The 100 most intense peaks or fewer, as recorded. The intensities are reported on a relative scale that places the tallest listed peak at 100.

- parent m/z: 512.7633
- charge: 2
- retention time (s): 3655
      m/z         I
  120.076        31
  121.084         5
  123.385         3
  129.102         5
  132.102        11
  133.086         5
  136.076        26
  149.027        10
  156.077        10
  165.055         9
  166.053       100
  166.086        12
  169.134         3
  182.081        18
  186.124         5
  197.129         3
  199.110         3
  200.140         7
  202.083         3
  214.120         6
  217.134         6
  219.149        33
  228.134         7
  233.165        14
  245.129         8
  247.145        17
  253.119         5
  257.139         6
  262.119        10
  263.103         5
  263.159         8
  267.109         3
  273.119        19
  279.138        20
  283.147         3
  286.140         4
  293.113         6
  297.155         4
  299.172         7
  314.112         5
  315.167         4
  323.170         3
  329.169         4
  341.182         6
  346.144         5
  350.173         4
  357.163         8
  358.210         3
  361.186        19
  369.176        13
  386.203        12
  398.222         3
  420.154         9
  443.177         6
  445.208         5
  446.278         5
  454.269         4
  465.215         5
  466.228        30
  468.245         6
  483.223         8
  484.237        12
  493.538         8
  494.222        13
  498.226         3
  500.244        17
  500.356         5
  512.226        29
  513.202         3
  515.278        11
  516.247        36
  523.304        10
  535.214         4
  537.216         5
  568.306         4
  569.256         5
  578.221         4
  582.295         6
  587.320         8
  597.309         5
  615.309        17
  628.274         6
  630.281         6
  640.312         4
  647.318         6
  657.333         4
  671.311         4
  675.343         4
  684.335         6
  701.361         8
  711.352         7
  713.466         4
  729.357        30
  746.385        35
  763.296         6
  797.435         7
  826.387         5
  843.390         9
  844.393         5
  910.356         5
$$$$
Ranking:
* VFNLSNAIM[Oxidation] | almost certain
Modifications: oxidation on M9
Mass error: +6.0 ppm
Share of listed intensity explained: 32%
Cleavages seen: 5 of 8
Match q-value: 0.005
Neutral mass: 1023.512 Da
Order taken from the database: V1-F2, L4-N6
Ions assigned:
* 166.05 = y1
* 219.15 = a2
* 247.15 = b2
* 273.12 = int SNA
* 279.14 = y2
* 297.16 = int NLS-H2O
* 299.17 = int NAI
* 315.17 = int NLS
* 350.17 = y3
* 361.19 = b3
* 386.20 = int LSNA
* 647.32 = y6-NH3
* 657.33 = b6-H2O
* 675.34 = b6
* 729.36 = b7-NH3
* 746.39 = b7

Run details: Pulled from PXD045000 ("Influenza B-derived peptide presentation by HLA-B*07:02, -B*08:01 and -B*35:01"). The analysed material came from Homo sapiens. Experimental condition: strain: C1R.B*35:01; material: B-lymphoblastoid cells; genotype: transfected with HLA-B*35:01; treatment: uninfected; extract: HLA class I peptides immunopurified with W6/32 antibody; fraction: pool 9. Enzyme: none (no digestion step). MS/MS acquired on Q Exactive.